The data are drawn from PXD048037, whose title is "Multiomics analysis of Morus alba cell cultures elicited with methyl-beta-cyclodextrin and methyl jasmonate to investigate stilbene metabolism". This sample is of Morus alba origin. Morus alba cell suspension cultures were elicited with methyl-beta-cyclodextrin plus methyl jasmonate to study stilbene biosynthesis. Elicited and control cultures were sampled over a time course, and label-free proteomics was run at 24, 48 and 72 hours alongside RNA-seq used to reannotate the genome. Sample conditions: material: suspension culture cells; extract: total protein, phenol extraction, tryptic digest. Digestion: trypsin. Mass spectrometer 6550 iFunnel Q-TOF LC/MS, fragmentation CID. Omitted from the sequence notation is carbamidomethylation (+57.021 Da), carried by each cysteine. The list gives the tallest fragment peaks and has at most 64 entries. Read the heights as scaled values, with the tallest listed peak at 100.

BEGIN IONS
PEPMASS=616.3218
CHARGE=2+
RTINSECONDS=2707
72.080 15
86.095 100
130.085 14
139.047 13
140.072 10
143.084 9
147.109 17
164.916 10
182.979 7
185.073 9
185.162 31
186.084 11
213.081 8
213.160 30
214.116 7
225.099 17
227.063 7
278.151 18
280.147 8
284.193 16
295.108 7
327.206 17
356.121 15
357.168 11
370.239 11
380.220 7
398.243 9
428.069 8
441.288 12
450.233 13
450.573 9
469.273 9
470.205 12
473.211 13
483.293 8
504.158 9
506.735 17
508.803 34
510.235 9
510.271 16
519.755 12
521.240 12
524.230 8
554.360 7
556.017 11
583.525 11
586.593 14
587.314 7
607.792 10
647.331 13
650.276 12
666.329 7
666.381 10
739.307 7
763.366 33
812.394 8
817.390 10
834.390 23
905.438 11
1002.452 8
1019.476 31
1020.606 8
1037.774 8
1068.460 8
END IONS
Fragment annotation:
immonium V 72.080
immonium L/I 86.095
y1-NH3 130.085
a2 185.162
b2 213.160
internal VN 214.116
y2 278.151
b3 327.206
b4 398.243
b5 469.273
y9²⁺ 510.235
y4 521.240
y5 650.276
y6 763.366
y7-NH3 817.390
y7 834.390
y8 905.438
y9-NH3 1002.452
y9 1019.476
Call: LVNAALENEMK, high
Modified residues: none
Chemical formula: C52H90N14O18S
Calculated mass: 1230.6278 Da
Error: +1.0 ppm
Matched intensity: 45%
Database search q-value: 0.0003
Precursor neutral mass: 1230.629 Da